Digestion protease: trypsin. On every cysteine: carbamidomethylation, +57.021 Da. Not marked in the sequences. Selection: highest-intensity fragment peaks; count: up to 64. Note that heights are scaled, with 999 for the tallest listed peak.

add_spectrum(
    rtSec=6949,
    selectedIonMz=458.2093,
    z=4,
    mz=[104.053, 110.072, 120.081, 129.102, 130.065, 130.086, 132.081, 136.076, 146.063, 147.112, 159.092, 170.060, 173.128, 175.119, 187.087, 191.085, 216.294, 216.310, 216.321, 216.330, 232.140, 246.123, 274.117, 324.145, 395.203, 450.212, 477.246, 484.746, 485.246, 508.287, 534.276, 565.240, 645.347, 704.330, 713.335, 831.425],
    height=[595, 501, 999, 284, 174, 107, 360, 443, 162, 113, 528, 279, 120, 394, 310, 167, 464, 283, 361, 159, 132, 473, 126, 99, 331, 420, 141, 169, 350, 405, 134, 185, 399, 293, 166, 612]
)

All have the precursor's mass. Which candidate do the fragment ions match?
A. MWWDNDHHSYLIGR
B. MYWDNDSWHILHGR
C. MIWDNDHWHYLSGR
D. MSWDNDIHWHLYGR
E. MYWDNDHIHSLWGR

Option D, MSWDNDIHWHLYGR.

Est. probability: 0.99
Peak labels:
175.119 y1
232.140 y2
395.203 y3
508.287 y4
645.347 y5
831.425 y6
484.746 y7++
713.335 y11++
704.330 y11-H2O++
191.085 a2
246.123 internal SW-CO
274.117 internal SW
324.145 internal HW
104.053 M immonium
110.072 H immonium
136.076 Y immonium
159.092 W immonium